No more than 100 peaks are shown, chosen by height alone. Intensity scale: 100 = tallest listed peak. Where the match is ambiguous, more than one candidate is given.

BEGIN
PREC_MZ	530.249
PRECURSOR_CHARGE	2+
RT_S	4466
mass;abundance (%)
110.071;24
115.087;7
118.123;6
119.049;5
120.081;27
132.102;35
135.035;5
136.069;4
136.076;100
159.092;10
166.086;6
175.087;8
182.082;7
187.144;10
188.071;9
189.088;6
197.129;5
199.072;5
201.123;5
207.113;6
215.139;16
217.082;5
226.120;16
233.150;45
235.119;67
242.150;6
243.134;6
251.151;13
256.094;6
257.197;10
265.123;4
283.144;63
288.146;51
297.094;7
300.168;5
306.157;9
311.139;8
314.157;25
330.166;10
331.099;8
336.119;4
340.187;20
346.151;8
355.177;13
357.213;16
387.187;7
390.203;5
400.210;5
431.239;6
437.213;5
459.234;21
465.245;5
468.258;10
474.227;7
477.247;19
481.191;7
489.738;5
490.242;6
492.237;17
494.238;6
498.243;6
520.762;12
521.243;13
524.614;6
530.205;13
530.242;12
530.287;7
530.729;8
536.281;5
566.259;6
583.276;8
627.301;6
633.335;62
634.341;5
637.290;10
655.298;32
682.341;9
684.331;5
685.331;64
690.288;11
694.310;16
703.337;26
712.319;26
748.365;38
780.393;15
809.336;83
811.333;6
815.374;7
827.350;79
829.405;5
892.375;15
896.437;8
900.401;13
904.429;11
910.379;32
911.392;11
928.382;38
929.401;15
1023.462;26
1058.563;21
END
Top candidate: HPAWYGDTL, very high, 99%
PTMs: none
Molecular formula: C50H66N12O14
Theoretical neutral mass: 1058.4821 Da
Explained intensity: 46%
Source protein: Bridge-like lipid transfer protein family member 2 (BLTP2, Q14667)
Location: 1611-1619
Protein's organism: Homo sapiens
Measured neutral mass: 1058.483 Da
Annotated peaks:
m/z 110.071: imm. H
m/z 132.102: y1
m/z 136.076: imm. Y
m/z 159.092: imm. W
m/z 189.088: DT-CO internal
m/z 199.072: DT-H2O internal
m/z 215.139: y2-H2O
m/z 217.082: DT internal
m/z 233.150: y2
m/z 235.119: b2
m/z 288.146: b3-H2O
m/z 306.157: b3
m/z 330.166: y3-H2O
m/z 336.119: YGD internal
m/z 355.177: PAW internal
m/z 387.187: y4-H2O
m/z 474.227: b4-H2O
m/z 492.237: b4
m/z 521.243: p-H2O++
m/z 627.301: a5
m/z 637.290: b5-H2O
m/z 655.298: b5
m/z 684.331: a6
m/z 690.288: PAWYGD internal
m/z 694.310: b6-H2O
m/z 712.319: b6
m/z 809.336: b7-H2O
m/z 827.350: b7
m/z 904.429: y8-H2O
m/z 910.379: b8-H2O
Probable second peptide in the scan: YFDPANGKF (2+), giving y1 166.086, b2 311.139, y4 465.245, y5 536.281, y6 633.335, y7 748.365

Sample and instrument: The sample is from Homo sapiens. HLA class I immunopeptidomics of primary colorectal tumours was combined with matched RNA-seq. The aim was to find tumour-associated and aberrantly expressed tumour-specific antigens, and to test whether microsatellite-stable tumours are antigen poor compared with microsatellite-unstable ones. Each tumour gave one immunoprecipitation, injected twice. Protease digestion: not performed. The mass spectrometer was Orbitrap Ascend.